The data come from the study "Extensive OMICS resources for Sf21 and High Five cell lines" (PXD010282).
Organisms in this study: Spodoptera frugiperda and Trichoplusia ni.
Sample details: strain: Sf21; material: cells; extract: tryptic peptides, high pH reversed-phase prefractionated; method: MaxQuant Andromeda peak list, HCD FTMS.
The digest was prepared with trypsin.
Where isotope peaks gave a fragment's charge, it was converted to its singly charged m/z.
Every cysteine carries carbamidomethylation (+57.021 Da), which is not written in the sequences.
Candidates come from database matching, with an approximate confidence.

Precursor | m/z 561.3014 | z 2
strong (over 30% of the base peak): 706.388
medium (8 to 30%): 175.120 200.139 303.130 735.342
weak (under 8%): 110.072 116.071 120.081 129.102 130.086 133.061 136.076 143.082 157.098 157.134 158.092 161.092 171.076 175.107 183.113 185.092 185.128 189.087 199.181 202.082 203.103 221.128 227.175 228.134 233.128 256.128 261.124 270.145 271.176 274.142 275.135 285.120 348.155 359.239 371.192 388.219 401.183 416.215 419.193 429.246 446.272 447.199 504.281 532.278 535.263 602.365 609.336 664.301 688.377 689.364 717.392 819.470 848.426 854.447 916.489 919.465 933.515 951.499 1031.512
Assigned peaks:
y1 +R	175.12
y3 +AI	359.24
y4 +S	446.27
y5 +Y	609.34
y6 +P	706.39
y7 +I	819.47
y8 +N	933.52
b2 +TS	189.09
b3 +N	303.13
b4 +I	416.22
y1-NH3	158.09
y2-NH3	271.18
y4-NH3	429.25
y6-H2O	688.38
y6-NH3	689.36
y8-NH3	916.49
b2-H2O	171.08
b3-H2O	285.12
a2	161.09
a3	275.14
a4	388.22
AI-CO internal	157.13
AI internal	185.13
NI-CO internal	200.14
SN internal	202.08
NI internal	228.13
PY-CO internal	233.13
PY internal	261.12
PYS internal	348.16
PYSA internal	419.19
PYSAI internal	532.28
Imm-Y	136.08
ID: TSNIPYSAIR (near certain, 99%)
PTMs: none; Precursor error: +0.5 ppm; Intensity explained: 70%; Residues the ladder does not order: T1-S2, A8-I9